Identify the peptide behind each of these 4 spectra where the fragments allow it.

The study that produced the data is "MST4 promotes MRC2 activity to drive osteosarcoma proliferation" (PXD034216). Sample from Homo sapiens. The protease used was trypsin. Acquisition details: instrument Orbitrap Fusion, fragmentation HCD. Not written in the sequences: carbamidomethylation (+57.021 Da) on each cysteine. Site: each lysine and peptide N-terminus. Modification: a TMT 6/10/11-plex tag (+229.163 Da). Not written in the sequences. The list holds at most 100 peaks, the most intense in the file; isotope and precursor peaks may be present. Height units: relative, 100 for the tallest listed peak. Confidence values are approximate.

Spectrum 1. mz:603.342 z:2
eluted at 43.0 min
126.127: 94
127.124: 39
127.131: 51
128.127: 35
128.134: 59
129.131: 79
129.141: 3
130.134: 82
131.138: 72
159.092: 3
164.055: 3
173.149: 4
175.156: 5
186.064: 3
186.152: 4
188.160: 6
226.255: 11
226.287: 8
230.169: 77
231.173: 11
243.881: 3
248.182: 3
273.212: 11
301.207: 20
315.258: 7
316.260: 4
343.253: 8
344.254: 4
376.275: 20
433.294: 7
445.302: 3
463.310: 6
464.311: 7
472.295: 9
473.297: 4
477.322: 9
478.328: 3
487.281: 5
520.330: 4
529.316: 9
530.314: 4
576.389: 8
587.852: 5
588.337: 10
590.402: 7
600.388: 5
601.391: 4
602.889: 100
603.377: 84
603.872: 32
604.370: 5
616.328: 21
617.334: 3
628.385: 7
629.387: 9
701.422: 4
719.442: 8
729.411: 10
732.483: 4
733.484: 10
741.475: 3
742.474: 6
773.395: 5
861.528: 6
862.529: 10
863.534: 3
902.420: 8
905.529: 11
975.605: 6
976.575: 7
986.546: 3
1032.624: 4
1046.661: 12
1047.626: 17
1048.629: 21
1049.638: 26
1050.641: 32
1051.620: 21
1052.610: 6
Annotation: none
Candidates, best first: unassigned

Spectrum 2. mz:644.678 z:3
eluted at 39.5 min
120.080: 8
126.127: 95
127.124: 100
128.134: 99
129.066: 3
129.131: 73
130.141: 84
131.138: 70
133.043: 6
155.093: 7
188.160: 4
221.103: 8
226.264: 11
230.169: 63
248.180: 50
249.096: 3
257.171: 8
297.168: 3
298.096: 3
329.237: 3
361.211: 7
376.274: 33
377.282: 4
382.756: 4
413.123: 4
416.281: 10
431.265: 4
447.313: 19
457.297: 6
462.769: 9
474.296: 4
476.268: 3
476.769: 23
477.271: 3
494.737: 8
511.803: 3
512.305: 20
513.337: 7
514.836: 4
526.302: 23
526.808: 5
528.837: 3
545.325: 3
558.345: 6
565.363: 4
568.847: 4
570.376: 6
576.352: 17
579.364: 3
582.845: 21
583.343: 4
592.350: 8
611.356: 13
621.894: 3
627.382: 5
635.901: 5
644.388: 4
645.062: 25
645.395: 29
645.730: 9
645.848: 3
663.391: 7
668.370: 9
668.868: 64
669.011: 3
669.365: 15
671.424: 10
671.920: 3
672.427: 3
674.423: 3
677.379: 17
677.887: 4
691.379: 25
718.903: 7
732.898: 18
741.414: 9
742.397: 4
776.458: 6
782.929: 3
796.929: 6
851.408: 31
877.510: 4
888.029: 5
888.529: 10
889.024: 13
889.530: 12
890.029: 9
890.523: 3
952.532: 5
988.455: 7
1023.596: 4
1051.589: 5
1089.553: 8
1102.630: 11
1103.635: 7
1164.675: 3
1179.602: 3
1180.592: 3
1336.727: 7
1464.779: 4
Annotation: none
Candidates, best first: no confident match

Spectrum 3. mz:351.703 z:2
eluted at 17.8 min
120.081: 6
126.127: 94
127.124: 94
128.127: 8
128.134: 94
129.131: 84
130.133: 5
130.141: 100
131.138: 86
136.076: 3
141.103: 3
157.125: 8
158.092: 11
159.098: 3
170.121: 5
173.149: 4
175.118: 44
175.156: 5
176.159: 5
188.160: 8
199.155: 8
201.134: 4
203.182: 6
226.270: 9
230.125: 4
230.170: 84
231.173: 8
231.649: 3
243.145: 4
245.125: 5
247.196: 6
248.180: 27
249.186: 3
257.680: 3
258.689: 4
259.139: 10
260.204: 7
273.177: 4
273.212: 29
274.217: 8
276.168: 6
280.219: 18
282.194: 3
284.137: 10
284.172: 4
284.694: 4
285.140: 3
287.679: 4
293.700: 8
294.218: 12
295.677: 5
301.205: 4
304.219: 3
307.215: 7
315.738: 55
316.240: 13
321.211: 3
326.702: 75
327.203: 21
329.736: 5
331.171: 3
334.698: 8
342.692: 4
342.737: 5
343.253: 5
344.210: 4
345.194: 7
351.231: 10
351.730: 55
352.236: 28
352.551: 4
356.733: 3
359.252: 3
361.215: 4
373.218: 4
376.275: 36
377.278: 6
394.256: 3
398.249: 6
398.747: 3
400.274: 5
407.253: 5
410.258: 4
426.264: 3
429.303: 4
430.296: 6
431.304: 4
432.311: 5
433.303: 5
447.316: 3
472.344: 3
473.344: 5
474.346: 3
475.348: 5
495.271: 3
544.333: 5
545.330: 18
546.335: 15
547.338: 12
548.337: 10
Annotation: none
Candidates, best first: no peptide assigned

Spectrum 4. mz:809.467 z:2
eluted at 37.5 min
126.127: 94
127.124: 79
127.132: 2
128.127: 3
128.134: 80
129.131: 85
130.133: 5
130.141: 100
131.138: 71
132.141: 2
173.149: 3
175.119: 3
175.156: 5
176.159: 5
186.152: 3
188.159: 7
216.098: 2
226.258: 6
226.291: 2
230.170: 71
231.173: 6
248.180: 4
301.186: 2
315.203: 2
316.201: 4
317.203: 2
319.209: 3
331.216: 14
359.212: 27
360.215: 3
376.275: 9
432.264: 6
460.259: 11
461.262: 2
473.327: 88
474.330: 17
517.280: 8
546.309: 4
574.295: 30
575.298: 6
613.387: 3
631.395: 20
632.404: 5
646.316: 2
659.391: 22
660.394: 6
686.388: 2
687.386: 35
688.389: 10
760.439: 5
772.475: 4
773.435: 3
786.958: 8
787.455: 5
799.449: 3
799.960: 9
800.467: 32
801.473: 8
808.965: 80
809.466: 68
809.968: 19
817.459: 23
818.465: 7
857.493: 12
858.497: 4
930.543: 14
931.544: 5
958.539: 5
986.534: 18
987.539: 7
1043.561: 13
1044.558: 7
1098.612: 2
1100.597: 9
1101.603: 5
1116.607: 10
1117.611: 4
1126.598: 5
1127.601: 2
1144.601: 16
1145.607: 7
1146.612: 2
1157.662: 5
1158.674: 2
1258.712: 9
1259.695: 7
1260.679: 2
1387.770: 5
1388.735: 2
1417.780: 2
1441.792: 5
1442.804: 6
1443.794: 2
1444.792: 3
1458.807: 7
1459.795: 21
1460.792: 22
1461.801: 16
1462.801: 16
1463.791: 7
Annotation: none
Candidates, best first: unknown